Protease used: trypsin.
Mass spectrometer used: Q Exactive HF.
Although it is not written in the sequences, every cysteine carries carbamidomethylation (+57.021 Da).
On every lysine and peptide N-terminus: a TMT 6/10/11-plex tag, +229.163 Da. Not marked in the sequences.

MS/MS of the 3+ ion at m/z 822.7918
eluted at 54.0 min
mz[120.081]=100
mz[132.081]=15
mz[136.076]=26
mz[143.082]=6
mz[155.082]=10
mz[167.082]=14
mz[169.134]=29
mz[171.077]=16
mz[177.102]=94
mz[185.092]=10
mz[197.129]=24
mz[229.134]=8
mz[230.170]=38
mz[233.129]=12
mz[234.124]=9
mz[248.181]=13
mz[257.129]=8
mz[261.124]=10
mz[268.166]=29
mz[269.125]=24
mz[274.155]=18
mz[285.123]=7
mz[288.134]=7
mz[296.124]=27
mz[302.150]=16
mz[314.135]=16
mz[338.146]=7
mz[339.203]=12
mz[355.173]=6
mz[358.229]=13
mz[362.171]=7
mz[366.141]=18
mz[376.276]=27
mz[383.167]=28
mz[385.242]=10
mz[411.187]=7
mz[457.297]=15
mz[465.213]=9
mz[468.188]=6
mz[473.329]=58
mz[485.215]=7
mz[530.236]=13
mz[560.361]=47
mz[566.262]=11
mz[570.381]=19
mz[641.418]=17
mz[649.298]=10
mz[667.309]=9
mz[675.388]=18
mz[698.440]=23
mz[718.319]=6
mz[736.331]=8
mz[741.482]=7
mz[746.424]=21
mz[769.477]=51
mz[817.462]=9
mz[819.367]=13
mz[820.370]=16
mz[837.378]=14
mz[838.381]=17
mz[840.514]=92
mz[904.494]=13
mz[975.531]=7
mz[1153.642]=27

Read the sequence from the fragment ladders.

Precursor m/z 822.7918 at 3+ works out to 2465.354 Da neutral mass.

Series: y; read from: C-terminus; start: water plus a proton (19.018):
y1 376.276: +357.258 = K(+229.16)
y2 473.329: +97.053 = P
y3 560.361: +87.032 = S
y4 675.388: +115.027 = D
y5 746.424: +71.036 = A
y6 817.462: +71.038 = A
y7 904.494: +87.032 = S
y8 975.531: +71.037 = A
Last y -> MH+ (whole peptide): 1490.83 = a gap, not read here

b fragments, read from the N-terminus, starting with one proton (1.007):
b1 358.229: +357.222 = Q with the terminal +229.16
b2 457.297: +99.068 = V
b3 570.381: +113.084 = L/I
b4 641.418: +71.037 = A
b5 698.440: +57.022 = G
b6 769.477: +71.037 = A
b7 840.514: +71.037 = A
b(n) 1153.642: +313.128 = a gap, not read here

Across the two ladders, b 1153.642 to the complement of y 975.531: 338.20 = a gap, not read here

Partial sequence: QVLAGAA<313.128><338.20>ASAADSPK. Each L may be isoleucine.

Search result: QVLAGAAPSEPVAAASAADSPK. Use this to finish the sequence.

PSE accounts for the 313.128 gap (calc. 313.127).
PVAA accounts for the 338.20 gap (calc. 338.195).
The peptide's calculated mass is 2465.353 Da.

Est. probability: 99%
Peak assignments:
- 230.170: cleaved tag
- 268.166: internal PVA
- 296.124: internal PSE-H2O
- 314.135: internal PSE
- 339.203: internal PVAA
- 358.229: b1
- 376.276: y1
- 411.187: internal PSEP
- 457.297: b2
- 473.329: y2
- 560.361: y3
- 570.381: b3
- 641.418: b4
- 675.388: y4
- 698.440: b5
- 741.482: a6
- 746.424: y5
- 769.477: b6
- 817.462: y6
- 840.514: b7
- 904.494: y7
- 975.531: y8
- 1153.642: b10